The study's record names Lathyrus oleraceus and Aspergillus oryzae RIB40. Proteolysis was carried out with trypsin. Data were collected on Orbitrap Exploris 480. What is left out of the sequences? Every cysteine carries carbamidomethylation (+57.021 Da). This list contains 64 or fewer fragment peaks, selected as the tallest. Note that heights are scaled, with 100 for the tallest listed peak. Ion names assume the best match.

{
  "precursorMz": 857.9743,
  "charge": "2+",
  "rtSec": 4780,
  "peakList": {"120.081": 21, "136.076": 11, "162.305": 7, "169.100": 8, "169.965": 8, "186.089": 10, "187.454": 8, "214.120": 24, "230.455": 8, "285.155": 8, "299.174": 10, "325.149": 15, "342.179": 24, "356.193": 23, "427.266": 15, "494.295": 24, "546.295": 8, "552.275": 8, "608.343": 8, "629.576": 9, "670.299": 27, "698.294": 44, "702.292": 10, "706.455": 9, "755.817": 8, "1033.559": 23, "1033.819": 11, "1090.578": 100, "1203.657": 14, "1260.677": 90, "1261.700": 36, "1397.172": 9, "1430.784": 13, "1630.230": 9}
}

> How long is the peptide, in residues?
Peptide length = 17 residues.

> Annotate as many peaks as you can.
494.295 y4 | 706.455 y6 | 1033.559 y9 | 1090.578 y10 | 1203.657 y11 | 1260.677 y12 | 1430.784 y14 | 214.120 b2 | 285.155 b3 | 342.179 b4 | 325.149 b4-NH3 | 608.343 b7-NH3 | 186.089 internal NA | 356.193 internal NAGI | 120.081 F immonium

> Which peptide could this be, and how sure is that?
  VNAGIGIGPDDLVSFIK | almost certain, 99%

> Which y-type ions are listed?
y4, y6, y9, y10, y11, y12 and y14.

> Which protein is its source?
Probable glucan endo-1,3-beta-glucosidase eglC (eglC, Q2UUZ1, Aspergillus oryzae), residues 140 to 156.

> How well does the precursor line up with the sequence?
The calculated value is m/z 857.9723, and the resulting error is +2.3 ppm.

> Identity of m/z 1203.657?
Assignment for m/z 1203.657: y11, i.e. the last 11 residues (IGPDDLVSFIK), charge 1+.